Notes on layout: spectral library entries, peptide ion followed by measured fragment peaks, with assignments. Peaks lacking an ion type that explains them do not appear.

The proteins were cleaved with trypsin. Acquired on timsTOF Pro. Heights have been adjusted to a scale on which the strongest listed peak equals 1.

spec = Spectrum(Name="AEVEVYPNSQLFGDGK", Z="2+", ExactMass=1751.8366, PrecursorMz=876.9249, masses=[1062.518, 528.263, 429.192, 1225.581, 1324.647, 691.319, 500.270, 1453.668, 300.153, 1377.648, 1044.497, 604.284, 851.424, 1207.589, 328.182, 613.296, 788.371, 636.324, 1117.523, 965.457, 358.156], heights=[1.000, 0.488, 0.457, 0.422, 0.294, 0.268, 0.133, 0.098, 0.090, 0.090, 0.087, 0.076, 0.074, 0.071, 0.069, 0.067, 0.063, 0.060, 0.056, 0.054, 0.053], annotation=["y10", "b5", "b4", "y11", "y12", "b6", "a5", "y13", "b3", "b12", "y10-18", "y11-18^2", "y8", "y11-18", "VEV internal", "y11^2", "b7", "y6", "b10", "y9", "EVE internal"])
Confidence: 0.99